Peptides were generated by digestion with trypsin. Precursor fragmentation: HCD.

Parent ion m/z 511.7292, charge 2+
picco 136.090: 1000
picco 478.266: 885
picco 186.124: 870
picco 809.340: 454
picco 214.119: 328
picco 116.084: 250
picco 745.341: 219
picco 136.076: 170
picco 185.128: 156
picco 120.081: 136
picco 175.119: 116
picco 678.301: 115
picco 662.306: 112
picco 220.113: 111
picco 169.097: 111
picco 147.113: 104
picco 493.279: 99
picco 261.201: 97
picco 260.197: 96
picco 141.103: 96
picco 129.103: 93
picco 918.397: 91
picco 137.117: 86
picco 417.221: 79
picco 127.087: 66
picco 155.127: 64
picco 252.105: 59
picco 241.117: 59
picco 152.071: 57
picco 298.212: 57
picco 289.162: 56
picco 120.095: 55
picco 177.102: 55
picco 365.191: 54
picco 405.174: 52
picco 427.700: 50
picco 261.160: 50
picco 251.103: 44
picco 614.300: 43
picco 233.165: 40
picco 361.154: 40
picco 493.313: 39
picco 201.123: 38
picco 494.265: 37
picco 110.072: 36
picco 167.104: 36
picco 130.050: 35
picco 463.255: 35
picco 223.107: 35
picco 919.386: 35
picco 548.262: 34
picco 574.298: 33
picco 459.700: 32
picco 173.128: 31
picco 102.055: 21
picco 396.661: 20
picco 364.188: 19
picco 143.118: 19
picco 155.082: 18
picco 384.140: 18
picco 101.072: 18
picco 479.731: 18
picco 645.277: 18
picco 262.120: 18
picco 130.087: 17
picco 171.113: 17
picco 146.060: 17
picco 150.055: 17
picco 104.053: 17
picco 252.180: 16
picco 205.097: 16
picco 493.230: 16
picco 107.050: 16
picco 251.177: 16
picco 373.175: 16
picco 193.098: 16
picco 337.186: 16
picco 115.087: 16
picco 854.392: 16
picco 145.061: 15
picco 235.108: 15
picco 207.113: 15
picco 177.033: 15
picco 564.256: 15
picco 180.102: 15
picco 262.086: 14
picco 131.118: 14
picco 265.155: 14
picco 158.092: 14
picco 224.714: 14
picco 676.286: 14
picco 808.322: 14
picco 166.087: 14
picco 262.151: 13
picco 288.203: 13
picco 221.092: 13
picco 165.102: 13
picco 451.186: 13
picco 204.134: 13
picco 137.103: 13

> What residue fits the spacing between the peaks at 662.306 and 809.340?
Spacing 147.034 -> methionine (M) with oxidation, residue mass 147.035.

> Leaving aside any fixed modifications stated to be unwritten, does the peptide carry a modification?
Yes. Modification(s): oxidation on M3.

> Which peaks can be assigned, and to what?
imm Q at 101.072 | imm M at 104.053 | y1-17 at 158.092 | y1 at 175.119 | a2 at 186.124 | b2 at 214.119 | y2 at 289.162 | b3 at 361.154 | y6-64^2 at 373.175 | y6-17^2 at 396.661 | y6^2 at 405.174 | y3 at 417.221 | precursor-64^2 at 479.731 | y4 at 548.262 | y5-17 at 645.277 | y5 at 662.306 | y6-64 at 745.341 | y6 at 809.340

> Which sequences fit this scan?
NVM[Oxidation]NMQNR (98%)